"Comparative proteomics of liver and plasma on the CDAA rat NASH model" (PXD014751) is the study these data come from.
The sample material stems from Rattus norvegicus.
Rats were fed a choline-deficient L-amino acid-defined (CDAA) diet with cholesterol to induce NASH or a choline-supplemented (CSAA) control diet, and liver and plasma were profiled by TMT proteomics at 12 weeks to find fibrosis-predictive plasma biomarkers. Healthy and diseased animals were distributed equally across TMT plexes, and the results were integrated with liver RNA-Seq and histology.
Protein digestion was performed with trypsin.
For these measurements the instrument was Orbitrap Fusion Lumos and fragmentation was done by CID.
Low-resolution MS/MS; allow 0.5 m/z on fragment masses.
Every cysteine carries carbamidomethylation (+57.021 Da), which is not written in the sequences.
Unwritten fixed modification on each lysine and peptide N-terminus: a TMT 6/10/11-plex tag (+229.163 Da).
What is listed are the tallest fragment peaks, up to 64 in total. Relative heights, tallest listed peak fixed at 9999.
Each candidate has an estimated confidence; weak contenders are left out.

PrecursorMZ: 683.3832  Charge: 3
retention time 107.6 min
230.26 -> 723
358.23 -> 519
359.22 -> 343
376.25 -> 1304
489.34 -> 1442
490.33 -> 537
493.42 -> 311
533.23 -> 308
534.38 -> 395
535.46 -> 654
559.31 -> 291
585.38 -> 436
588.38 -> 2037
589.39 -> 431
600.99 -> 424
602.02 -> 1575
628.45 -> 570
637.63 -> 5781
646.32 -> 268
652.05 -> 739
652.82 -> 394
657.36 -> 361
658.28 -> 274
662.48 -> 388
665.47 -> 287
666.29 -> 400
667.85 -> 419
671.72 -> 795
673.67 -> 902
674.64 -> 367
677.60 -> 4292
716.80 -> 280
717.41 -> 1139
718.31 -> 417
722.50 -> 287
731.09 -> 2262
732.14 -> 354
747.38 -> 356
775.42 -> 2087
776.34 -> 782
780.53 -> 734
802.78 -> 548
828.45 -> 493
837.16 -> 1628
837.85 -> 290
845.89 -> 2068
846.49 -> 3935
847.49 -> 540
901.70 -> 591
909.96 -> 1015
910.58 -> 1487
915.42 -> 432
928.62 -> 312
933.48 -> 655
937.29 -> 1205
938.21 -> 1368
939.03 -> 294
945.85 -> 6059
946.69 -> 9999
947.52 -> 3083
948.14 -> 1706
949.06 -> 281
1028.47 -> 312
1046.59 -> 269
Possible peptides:
1. QSNSEASLREEVLK (prob. 99%)
Modifications: only the fixed ones
Elemental formula: C81[13C]8H152N22[15N]2O30
Theoretical neutral mass: 2047.1315 Da
Mass error: -1.8 ppm
Explained intensity: 48%
Cleavages seen: 11 of 13
Protein's organism: Rattus norvegicus
Neutral mass: 2047.128 Da
Stretches of unproven order: S2-N3, A6-S7
Fragment ions: y1 (376.25), y2 (489.34), y3 (588.38), y4 (717.41), y5 (846.49), y9(2+) (637.63), y13(2+) (845.89), b3 (559.31), b4 (646.32), b5 (775.42), b7 (933.48), b8 (1046.59), b10(2+) (666.29), b11(2+) (731.09), b12(2+) (780.53), b7-H2O (915.42), b8-H2O (1028.47), a5 (747.38), y8(2+) or b9(2+) (602.02), b13(2+) or y13-H2O(2+) (837.16), p-H2O(3+) (677.60), y2 iso1 (490.33), y3 iso1 (589.39), y4 iso1 (718.31), b5 iso1 (776.34), y5 iso1 (847.49)